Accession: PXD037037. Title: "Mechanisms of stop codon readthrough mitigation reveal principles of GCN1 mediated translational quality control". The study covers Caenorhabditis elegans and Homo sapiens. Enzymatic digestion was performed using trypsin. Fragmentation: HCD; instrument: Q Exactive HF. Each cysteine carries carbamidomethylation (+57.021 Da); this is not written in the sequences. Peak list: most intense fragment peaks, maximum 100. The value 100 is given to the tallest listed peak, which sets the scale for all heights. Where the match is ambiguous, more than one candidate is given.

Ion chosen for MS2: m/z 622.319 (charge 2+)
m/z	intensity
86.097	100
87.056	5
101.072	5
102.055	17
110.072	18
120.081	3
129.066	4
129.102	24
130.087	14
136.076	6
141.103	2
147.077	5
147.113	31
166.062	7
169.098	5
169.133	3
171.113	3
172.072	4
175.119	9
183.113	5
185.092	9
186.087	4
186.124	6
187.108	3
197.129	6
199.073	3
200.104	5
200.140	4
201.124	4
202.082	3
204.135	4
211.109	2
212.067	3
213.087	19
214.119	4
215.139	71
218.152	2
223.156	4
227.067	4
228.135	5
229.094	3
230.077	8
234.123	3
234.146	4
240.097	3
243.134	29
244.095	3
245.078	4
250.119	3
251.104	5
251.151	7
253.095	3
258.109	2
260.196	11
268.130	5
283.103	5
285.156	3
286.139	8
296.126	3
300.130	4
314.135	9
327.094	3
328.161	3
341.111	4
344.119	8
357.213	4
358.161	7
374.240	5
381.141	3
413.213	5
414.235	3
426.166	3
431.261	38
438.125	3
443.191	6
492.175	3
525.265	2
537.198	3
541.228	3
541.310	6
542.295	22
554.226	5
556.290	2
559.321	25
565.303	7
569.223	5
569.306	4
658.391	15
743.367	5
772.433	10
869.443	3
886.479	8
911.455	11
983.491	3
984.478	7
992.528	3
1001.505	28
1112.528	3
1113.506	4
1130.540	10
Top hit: LEDNNVQGNLK, probability 99%
Mods: none | Calculated monoisotopic mass: 1242.6204 Da | Intensity explained: 69% | Bonds covered: 10 of 10 | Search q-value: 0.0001 | Observed mass: 1242.623 Da | Residues the ladder does not order: none
Marked peaks: 86.10 = immonium L/I, 87.06 = immonium N, 101.07 = immonium Q, 102.06 = immonium E, 129.10 = y1-H2O, 130.09 = y1-NH3, 147.11 = y1, 172.07 = GN internal, 186.09 = QG internal, 186.12 = NV-CO internal, 200.14 = VQ-CO internal, 202.08 = DN-CO internal, 214.12 = NV internal, 215.14 = a2, 227.07 = ED-H2O internal, 228.14 = VQ internal, 229.09 = NN internal, 230.08 = DN internal, 243.13 = b2, 245.08 = ED internal, 260.20 = y2, 285.16 = VQG internal, 300.13 = QGN internal, 328.16 = NNV internal, 344.12 = DNN internal, 357.21 = y3-NH3, 358.16 = b3, 374.24 = y3, 413.21 = QGNL internal, 414.24 = y4-NH3, 431.26 = y4, 443.19 = DNNV internal, 542.30 = y5-NH3, 559.32 = y5, 569.22 = b5-NH3, 658.39 = y6, 772.43 = y7, 869.44 = y8-NH3, 886.48 = y8, 983.49 = y9-H2O, 984.48 = y9-NH3, 1001.51 = y9, 1112.53 = y10-H2O, 1113.51 = y10-NH3, 1130.54 = y10